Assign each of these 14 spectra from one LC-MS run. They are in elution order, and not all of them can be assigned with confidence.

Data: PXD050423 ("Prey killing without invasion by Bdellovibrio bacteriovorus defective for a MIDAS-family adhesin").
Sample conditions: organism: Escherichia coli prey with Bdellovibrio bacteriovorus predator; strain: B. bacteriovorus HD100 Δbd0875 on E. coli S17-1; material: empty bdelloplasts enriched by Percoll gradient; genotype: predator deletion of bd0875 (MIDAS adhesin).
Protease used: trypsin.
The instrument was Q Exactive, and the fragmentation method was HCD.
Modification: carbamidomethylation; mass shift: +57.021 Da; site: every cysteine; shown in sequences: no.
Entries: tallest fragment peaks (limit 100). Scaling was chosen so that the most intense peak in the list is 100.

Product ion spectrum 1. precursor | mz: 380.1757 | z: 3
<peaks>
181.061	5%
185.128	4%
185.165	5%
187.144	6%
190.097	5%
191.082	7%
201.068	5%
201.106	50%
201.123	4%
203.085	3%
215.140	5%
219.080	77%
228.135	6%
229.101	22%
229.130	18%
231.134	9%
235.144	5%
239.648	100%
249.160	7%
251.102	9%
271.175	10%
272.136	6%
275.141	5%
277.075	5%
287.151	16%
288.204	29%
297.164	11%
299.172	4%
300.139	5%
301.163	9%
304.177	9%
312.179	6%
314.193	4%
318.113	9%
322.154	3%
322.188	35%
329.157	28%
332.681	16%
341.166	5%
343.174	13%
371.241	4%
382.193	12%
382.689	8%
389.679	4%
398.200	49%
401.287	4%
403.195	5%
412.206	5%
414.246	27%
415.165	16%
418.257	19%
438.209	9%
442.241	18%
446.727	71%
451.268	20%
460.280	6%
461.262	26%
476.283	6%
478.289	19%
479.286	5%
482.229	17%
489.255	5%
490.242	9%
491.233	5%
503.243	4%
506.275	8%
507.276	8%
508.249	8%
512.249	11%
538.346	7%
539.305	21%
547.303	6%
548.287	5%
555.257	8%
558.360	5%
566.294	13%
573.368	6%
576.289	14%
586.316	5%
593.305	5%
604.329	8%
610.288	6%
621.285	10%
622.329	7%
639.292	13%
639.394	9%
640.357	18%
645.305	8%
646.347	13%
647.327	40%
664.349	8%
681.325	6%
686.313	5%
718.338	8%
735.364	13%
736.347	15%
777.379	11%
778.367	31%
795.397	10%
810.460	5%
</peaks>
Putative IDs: {"DMPMADFRR": "firm"}
Assignments:
m/z 201.11: int. MP-28
m/z 203.09: int. MA
m/z 219.08: a2
m/z 229.10: int. MP
m/z 231.13: y3-17^2+
m/z 239.65: y3^2+
m/z 297.16: y4^2+
m/z 300.14: int. PMA
m/z 304.18: int. FR
m/z 314.19: y2-17
m/z 318.11: int. MAD
m/z 332.68: y5^2+
m/z 398.20: y6^2+
m/z 415.17: int. PMAD
m/z 438.21: y7-17^2+
m/z 446.73: y7^2+
m/z 460.28: y3-18
m/z 461.26: y3-17
m/z 478.29: y3
m/z 490.24: int. ADFR
m/z 503.24: y8-18^2+
m/z 512.25: y8^2+
m/z 576.29: y4-17
m/z 646.35: y5-18
m/z 647.33: y5-17
m/z 664.35: y5
m/z 718.34: int. PMADFR
m/z 777.38: y6-18
m/z 778.37: y6-17
m/z 795.40: y6

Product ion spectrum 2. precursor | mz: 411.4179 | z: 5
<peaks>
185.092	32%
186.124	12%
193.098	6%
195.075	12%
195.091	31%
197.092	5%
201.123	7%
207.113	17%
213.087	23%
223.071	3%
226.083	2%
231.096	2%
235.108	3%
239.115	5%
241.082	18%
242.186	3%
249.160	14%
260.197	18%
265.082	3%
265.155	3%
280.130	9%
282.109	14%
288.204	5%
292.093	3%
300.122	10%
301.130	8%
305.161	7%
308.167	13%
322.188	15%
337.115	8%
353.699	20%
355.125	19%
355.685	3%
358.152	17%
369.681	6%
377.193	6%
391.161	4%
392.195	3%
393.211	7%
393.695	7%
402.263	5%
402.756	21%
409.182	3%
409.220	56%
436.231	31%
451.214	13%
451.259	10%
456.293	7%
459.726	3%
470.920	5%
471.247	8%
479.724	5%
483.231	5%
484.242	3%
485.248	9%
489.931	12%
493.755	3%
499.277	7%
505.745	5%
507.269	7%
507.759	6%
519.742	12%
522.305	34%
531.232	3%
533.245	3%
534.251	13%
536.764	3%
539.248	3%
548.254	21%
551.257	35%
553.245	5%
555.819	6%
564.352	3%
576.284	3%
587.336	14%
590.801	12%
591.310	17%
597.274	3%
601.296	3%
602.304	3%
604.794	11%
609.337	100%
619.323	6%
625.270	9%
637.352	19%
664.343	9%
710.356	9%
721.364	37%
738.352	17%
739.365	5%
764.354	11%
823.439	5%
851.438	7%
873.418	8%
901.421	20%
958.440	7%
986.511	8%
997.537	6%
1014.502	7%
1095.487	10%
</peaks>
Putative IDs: {"EENVIGHYITDRDHIIK picked at isotope +1": "good"}
Assignments:
m/z 231.10: a2
m/z 241.08: b2-18
m/z 242.19: y2-18
m/z 260.20: y2
m/z 355.13: b3-18
m/z 470.92: y11^3+
m/z 489.93: y12^3+
m/z 499.28: y8^2+
m/z 555.82: y9^2+
m/z 637.35: y10^2+
m/z 997.54: y8

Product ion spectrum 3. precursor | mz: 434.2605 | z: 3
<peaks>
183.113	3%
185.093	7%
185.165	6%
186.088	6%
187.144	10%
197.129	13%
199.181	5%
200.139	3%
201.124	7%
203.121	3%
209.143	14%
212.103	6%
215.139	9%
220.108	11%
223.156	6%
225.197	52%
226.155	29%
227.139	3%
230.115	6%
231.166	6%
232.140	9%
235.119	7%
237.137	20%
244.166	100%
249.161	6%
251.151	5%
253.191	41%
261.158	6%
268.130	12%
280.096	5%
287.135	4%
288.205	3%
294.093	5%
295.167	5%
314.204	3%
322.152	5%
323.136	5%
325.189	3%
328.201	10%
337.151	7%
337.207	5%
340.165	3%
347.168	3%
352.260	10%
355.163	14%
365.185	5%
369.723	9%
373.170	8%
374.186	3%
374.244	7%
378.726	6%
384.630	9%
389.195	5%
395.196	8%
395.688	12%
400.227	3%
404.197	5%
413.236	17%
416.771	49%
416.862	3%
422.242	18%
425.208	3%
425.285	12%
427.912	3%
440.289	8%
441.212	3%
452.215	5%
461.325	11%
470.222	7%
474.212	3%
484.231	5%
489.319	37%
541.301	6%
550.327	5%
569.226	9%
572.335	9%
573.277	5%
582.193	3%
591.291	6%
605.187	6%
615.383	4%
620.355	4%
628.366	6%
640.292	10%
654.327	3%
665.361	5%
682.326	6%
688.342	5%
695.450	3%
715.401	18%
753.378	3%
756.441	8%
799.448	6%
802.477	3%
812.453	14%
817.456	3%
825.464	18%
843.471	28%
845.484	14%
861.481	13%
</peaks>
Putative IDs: {"(+26)-LLVHPSTSPVPK": "good"}
Assignments:
m/z 225.20: a2
m/z 226.16: y2-18
m/z 227.14: y2-17
m/z 244.17: y2
m/z 253.19: b2
m/z 322.15: int. HPS
m/z 328.20: b6-18^2+
m/z 337.21: b6^2+
m/z 352.26: b3
m/z 373.17: int. PSTS
m/z 378.73: b7-18^2+
m/z 422.24: b8-18^2+
m/z 440.29: y4
m/z 461.33: a4
m/z 470.22: int. PSTSP
m/z 489.32: b4
m/z 572.34: y11-18^2+
m/z 628.37: y6
m/z 715.40: y7
m/z 756.44: b7-18
m/z 812.45: y8
m/z 843.47: b8-18
m/z 861.48: b8

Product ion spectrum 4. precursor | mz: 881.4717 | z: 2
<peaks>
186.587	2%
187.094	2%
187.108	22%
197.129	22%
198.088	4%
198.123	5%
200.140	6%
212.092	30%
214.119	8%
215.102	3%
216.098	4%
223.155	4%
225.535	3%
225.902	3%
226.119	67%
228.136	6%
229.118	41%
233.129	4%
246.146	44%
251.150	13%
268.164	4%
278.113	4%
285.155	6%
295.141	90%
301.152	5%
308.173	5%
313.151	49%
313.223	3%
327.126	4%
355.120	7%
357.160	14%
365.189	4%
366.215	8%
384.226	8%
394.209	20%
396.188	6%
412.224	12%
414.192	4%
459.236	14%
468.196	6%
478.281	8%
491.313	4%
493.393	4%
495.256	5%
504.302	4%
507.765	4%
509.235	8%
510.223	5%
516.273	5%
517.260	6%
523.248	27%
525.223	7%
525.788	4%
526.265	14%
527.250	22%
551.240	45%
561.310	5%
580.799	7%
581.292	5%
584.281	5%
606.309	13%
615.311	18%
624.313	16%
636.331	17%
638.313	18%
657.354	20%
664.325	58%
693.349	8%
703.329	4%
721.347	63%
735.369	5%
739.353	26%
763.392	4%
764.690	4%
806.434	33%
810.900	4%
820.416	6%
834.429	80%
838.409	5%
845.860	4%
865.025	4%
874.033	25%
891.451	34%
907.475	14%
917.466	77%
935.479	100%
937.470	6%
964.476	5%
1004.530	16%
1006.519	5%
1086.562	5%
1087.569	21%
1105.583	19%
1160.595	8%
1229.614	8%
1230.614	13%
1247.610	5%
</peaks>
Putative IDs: {"AVPVCGHLGLTPQSVNI": "firm"}
Assignments:
m/z 228.14: y2-18
m/z 229.12: y2-17
m/z 246.15: y2
m/z 268.16: b3
m/z 295.14: int. PQS-18
m/z 301.15: int. SVN
m/z 308.17: int. GHL
m/z 313.15: int. PQS
m/z 355.12: int. CGH
m/z 357.16: int. PVC
m/z 526.27: int. PQSVN
m/z 551.24: int. PVCGH
m/z 584.28: b6
m/z 657.35: y6
m/z 664.33: int. PVCGHL
m/z 693.35: a7
m/z 703.33: b7-18
m/z 721.35: b7
m/z 806.43: a8
m/z 834.43: b8
m/z 891.45: b9
m/z 1004.53: b10
m/z 1087.57: b11-18
m/z 1105.58: b11

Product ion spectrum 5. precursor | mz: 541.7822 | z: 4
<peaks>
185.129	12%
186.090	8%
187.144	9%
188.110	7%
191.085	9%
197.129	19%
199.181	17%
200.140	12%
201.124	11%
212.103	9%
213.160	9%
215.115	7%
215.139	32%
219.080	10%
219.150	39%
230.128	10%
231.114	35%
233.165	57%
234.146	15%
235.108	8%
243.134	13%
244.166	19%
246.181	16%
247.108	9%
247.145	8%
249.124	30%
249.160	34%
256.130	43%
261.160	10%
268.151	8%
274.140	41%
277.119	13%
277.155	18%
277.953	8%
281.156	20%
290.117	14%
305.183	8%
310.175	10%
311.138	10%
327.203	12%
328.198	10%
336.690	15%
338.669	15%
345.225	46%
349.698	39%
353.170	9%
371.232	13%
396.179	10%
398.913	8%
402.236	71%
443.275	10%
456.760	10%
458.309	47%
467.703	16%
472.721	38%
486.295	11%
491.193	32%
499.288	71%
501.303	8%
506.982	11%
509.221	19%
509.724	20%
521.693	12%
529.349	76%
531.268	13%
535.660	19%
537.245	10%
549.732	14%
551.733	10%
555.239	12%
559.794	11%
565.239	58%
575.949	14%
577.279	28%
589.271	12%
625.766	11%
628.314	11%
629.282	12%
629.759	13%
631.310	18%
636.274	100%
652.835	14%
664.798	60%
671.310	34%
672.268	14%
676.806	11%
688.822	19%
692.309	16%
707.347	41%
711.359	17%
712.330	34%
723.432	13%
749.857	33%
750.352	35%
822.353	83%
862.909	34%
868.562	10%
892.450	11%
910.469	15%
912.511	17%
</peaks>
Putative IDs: {"AIAAIPEMHELNIGHAIIGR with a calcium ion in place of two protons (+37.947 Da); the site is not settled": "tentative"}
Assignments:
m/z 185.13: b2
m/z 215.12: y2-17
m/z 327.20: b4
m/z 328.20: y3-17
m/z 345.23: y3
m/z 458.31: y4
m/z 529.35: y5
m/z 664.80: b12^2+
m/z 723.43: y7
m/z 749.86: b14^2+
m/z 750.35: b14^2+ iso1
m/z 862.91: y15^2+

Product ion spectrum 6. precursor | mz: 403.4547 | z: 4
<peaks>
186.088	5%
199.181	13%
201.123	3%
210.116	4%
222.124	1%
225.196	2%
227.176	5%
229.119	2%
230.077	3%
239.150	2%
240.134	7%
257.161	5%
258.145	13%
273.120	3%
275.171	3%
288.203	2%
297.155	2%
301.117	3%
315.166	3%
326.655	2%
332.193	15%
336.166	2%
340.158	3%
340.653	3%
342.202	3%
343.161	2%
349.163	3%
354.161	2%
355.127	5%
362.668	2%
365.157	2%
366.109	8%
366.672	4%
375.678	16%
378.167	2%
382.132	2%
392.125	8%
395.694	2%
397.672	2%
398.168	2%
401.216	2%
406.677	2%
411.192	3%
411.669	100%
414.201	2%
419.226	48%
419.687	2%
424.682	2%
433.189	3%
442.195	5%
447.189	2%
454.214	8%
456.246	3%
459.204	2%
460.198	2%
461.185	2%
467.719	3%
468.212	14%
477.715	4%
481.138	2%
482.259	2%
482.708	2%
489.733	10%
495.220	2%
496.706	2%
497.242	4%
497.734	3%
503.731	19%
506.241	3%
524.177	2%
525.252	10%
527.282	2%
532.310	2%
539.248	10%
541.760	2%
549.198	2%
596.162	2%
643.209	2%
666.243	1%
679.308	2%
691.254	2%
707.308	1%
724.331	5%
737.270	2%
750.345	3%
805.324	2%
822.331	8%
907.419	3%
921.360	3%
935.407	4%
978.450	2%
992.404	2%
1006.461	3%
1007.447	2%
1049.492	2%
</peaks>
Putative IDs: no peptide assigned

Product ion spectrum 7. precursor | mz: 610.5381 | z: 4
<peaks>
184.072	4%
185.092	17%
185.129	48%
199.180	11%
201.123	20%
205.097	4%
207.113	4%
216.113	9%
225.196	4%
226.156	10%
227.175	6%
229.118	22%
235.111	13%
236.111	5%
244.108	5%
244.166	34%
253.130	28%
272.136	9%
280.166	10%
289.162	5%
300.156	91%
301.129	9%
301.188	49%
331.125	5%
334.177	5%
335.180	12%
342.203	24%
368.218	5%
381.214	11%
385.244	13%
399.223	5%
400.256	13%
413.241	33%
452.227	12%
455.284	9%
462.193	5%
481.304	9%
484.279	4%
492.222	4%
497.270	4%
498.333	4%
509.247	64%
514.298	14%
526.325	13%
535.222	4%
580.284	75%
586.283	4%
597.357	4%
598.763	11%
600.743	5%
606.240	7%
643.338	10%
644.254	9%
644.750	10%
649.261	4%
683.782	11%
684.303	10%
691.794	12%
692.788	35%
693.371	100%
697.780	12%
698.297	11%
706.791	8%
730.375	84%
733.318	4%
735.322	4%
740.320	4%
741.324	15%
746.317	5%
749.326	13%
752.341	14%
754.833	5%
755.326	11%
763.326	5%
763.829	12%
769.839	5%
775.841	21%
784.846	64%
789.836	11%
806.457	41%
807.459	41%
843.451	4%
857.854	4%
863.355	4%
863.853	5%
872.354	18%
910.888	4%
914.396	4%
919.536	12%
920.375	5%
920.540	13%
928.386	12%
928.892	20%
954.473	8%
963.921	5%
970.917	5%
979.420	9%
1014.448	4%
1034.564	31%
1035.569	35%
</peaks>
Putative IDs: unknown

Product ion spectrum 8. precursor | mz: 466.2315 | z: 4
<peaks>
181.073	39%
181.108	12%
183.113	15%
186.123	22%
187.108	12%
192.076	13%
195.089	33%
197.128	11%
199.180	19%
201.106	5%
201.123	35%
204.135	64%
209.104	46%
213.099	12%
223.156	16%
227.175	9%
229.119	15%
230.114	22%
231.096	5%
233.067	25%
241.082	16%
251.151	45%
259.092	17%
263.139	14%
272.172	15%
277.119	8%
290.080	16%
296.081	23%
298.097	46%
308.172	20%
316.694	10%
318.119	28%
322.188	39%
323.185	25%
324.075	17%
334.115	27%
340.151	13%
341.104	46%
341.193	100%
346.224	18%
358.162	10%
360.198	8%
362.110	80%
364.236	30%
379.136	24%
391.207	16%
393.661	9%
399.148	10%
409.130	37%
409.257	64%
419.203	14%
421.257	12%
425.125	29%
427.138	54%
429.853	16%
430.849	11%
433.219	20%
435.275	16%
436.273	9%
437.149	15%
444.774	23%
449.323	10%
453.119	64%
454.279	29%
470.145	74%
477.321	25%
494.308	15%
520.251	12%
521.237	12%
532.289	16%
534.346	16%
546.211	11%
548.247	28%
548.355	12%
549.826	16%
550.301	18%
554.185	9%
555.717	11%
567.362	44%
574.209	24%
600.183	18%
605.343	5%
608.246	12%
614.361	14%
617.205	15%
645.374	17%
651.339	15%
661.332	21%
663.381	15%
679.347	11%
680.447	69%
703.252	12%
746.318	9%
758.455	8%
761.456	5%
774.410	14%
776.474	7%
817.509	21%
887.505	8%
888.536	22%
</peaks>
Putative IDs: {"(carb)-HCEFEEVAHLLIHGK": "fair"}
Assignments:
m/z 181.07: b1
m/z 186.12: y2-18
m/z 187.11: y2-17
m/z 204.14: y2
m/z 308.17: int. VAH
m/z 322.19: int. AHL
m/z 323.19: y3-18
m/z 340.15: int. EEV-18
m/z 341.10: b2
m/z 341.19: y3
m/z 358.16: int. EEV
m/z 364.24: int. HLL
m/z 409.26: y7^2+
m/z 421.26: int. VAHL
m/z 435.28: int. AHLL
m/z 437.15: int. CEF
m/z 444.77: y8^2+
m/z 454.28: y4
m/z 470.15: b3
m/z 477.32: int. HLLI
m/z 494.31: y9^2+
m/z 549.83: y10-18^2+
m/z 567.36: y5
m/z 680.45: y6
m/z 817.51: y7
m/z 888.54: y8

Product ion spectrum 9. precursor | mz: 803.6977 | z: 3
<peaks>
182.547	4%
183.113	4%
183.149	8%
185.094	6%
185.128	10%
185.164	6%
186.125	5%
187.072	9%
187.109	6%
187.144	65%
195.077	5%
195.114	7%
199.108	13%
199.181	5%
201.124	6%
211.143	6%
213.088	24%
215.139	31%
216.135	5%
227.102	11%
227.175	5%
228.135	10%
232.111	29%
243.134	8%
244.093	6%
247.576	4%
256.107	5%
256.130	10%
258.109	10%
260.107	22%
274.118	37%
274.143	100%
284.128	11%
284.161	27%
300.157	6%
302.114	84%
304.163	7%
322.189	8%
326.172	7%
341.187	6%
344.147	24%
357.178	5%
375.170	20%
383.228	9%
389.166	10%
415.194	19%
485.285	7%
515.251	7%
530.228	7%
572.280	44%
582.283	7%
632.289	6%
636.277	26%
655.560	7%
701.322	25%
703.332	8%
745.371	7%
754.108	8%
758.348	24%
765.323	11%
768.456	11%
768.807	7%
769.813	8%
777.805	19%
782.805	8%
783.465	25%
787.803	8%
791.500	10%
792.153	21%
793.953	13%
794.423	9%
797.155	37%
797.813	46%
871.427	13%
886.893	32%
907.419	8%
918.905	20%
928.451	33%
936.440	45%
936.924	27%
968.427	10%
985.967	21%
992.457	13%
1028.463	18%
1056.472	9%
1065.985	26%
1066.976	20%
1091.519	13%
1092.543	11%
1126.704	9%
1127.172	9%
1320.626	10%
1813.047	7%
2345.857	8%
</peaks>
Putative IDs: {"TLCVVQEGFPTYGGLEGGAM(ox)ER, carrying a sodium ion in place of a proton (+21.982 Da) at an undetermined site": "tentative"}
Assignments:
m/z 187.14: a2
m/z 215.14: b2
m/z 304.16: y2
m/z 375.17: b3
m/z 572.28: y6-64
m/z 636.28: y6
m/z 701.32: y7-64
m/z 765.32: y7
m/z 871.43: y9-64
m/z 886.89: y17-64^2+
m/z 918.91: y17^2+
m/z 928.45: y10-64
m/z 968.43: y18^2+
m/z 992.46: y10
m/z 1056.47: b9
m/z 1091.52: y11-64

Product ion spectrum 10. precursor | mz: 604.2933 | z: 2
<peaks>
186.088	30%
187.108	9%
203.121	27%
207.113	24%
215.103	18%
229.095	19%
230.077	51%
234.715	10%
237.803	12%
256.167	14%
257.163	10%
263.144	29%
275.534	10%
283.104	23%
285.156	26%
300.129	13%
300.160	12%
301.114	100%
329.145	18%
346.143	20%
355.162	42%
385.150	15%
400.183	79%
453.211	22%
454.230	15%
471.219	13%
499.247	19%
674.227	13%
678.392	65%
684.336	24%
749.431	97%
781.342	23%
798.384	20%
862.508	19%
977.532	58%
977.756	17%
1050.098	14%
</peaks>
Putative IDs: {"VDGGAVANNFLM": "firm"}
Assignments:
m/z 186.09: int. GGA
m/z 187.11: a2
m/z 215.10: b2
m/z 230.08: int. DGG
m/z 263.14: y2
m/z 285.16: int. VAN
m/z 300.13: int. ANN
m/z 301.11: int. DGGA
m/z 329.15: b4
m/z 400.18: b5
m/z 499.25: b6
m/z 684.34: b8
m/z 781.34: b9-17
m/z 798.38: b9

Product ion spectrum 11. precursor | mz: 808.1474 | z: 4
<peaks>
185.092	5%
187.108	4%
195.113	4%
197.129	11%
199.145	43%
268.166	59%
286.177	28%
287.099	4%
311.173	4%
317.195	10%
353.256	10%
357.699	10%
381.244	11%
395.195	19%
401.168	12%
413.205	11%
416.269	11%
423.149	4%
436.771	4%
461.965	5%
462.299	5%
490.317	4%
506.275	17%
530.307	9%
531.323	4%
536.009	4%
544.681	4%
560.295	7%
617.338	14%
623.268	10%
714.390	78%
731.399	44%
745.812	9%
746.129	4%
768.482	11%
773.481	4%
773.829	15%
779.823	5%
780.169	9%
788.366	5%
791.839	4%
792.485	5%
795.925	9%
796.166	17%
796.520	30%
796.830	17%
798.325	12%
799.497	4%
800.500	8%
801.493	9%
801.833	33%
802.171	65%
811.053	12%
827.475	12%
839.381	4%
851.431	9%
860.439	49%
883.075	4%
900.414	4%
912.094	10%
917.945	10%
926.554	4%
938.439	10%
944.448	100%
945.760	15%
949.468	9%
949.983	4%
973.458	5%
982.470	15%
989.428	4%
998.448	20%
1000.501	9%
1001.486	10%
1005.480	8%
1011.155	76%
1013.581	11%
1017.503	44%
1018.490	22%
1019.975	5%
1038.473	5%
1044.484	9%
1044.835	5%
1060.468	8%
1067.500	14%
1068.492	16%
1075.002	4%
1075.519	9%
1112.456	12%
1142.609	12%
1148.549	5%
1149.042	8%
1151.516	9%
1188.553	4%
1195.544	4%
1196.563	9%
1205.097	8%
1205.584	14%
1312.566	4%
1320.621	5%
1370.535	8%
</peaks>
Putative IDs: {"VVSLPSTDIFDAQDEEYRESVLPSNVAAR + a sodium ion in place of a proton (+21.982 Da) (site open)": "good"}
Assignments:
m/z 185.09: int. PS
m/z 187.11: int. VS
m/z 199.15: b2
m/z 268.17: b3-18
m/z 286.18: b3
m/z 317.20: y3
m/z 357.70: y7^2+
m/z 381.24: b4-18
m/z 416.27: y4
m/z 423.15: int. PSTD(na)
m/z 530.31: y5
m/z 617.34: y6
m/z 714.39: y7
m/z 731.40: y13^2+
m/z 795.93: y14^2+
m/z 827.48: y8
m/z 851.43: y15-18^2+
m/z 860.44: y15^2+
m/z 883.08: y23^3+
m/z 912.09: y24^3+
m/z 917.95: y16^2+
m/z 926.55: y9
m/z 944.45: y25^3+
m/z 973.46: y17-17^2+
m/z 1011.16: y27^3+
m/z 1013.58: y10
m/z 1017.50: y18^2+
m/z 1044.48: b18^2+
m/z 1075.00: y19^2+
m/z 1142.61: y11
m/z 1148.55: y20^2+
m/z 1149.04: y20^2+ iso1
m/z 1196.56: b11
m/z 1205.10: y21^2+

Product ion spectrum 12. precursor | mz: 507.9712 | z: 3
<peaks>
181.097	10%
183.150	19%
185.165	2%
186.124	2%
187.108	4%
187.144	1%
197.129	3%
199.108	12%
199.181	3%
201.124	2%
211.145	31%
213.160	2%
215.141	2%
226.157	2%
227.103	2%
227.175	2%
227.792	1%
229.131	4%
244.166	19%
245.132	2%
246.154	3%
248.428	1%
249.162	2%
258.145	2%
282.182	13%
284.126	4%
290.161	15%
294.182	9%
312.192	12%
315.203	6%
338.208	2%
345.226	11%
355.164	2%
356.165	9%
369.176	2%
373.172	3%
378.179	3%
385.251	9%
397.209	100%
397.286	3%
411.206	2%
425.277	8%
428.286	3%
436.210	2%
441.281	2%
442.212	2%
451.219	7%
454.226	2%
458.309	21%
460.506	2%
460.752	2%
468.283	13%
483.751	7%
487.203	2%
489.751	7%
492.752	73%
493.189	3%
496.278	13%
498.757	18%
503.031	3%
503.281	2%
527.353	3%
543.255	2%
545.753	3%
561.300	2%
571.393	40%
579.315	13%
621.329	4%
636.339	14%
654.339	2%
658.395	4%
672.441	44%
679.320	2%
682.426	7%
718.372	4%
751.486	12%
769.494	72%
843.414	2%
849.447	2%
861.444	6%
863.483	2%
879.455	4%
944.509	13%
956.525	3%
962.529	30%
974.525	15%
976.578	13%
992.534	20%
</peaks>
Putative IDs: {"(+26)-LAADVTGVPTLLVAR": "good"}
Assignments:
m/z 181.10: int. PT-18
m/z 183.15: a2
m/z 185.17: int. LV-28
m/z 187.14: int. TL-28
m/z 197.13: int. VP
m/z 199.11: int. PT
m/z 199.18: int. LL-28
m/z 201.12: int. VT
m/z 211.15: b2
m/z 213.16: int. LV
m/z 215.14: int. TL
m/z 227.18: int. LL
m/z 229.13: y2-17
m/z 246.15: y2
m/z 258.15: int. VTG
m/z 282.18: b3
m/z 294.18: int. PTL-18
m/z 312.19: int. PTL
m/z 345.23: y3
m/z 373.17: int. DVTG
m/z 385.25: y7^2+
m/z 397.21: b4
m/z 425.28: int. PTLL
m/z 441.28: y4-17
m/z 458.31: y4
m/z 468.28: a5
m/z 496.28: b5
m/z 571.39: y5
m/z 579.32: b6-18
m/z 636.34: b7-18
m/z 672.44: y6
m/z 751.49: y7-18
m/z 769.49: y7

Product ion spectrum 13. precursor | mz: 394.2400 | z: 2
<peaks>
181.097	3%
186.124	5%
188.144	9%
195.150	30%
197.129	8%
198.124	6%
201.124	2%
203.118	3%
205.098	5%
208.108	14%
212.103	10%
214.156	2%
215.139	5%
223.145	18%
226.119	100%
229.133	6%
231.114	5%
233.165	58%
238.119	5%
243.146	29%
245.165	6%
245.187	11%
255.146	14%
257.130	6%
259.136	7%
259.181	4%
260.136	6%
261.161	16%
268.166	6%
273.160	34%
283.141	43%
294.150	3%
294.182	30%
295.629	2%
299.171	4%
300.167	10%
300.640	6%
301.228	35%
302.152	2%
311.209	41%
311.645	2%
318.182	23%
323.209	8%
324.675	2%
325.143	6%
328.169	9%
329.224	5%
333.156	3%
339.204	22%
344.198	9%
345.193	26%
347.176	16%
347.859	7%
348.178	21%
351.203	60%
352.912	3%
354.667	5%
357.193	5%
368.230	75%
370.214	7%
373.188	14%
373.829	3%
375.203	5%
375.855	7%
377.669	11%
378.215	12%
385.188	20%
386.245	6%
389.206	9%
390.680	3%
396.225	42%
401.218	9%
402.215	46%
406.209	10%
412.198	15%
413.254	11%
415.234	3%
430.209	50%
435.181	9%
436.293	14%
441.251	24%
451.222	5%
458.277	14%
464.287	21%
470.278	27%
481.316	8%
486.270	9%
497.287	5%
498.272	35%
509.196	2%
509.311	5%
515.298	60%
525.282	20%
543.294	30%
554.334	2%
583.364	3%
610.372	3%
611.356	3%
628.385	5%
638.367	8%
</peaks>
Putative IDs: {"FIGPAGLL": "tentative"}
Assignments:
m/z 233.17: a2
m/z 245.19: y2
m/z 261.16: b2
m/z 318.18: b3
m/z 415.23: b4
m/z 458.28: a5
m/z 486.27: b5
m/z 515.30: a6
m/z 525.28: b6-18
m/z 543.29: b6
m/z 638.37: b7-18

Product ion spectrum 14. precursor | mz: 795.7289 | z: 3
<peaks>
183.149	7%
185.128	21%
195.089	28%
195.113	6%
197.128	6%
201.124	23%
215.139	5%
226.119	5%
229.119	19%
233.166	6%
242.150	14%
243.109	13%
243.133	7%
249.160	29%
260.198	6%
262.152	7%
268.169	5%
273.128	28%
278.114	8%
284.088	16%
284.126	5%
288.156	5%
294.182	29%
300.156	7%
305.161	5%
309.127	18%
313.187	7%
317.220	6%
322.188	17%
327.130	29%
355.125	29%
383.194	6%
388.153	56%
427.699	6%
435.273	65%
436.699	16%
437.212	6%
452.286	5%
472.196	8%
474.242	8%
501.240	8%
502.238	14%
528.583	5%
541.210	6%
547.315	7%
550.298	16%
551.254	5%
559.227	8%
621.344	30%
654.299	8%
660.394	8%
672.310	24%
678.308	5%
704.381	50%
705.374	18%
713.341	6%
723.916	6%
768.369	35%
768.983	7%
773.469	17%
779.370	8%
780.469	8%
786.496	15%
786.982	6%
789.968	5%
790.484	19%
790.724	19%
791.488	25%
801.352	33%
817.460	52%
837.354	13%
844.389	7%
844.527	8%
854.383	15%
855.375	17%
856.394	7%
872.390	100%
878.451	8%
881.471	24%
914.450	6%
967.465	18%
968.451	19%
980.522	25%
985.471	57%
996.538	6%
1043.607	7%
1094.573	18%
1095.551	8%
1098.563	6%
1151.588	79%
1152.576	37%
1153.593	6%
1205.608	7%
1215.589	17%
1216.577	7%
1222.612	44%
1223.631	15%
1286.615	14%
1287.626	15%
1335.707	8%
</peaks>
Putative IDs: {"GHNYSLEALLAGNYLM(ox)ADLFR picked at isotope +1": "firm"}
Assignments:
m/z 185.13: int. AL
m/z 195.09: b2
m/z 201.12: int. SL
m/z 215.14: int. LE-28
m/z 229.12: int. DL
m/z 242.15: int. LAG
m/z 243.11: int. AGN
m/z 243.13: int. LE
m/z 278.11: int. NY
m/z 300.16: int. ADL
m/z 305.16: y2-17
m/z 309.13: b3
m/z 322.19: y2
m/z 427.70: b8-18^2+
m/z 435.27: y3
m/z 436.70: b8^2+
m/z 472.20: b4
m/z 541.21: b5-18
m/z 550.30: y4
m/z 559.23: b5
m/z 621.34: y5
m/z 654.30: b6-18
m/z 672.31: b6
m/z 768.37: y6
m/z 801.35: b7
m/z 817.46: y7-64
m/z 854.38: b8-18
m/z 855.38: b8-17
m/z 872.39: b8
m/z 881.47: y7
m/z 967.47: b9-18
m/z 968.45: b9-17
m/z 980.52: y8-64
m/z 985.47: b9
m/z 1095.55: y19^2+
m/z 1098.56: b10
m/z 1151.59: b11-18
m/z 1152.58: b11-17
m/z 1215.59: y10
m/z 1286.62: y11
m/z 1287.63: y11 iso1
m/z 1335.71: y12-64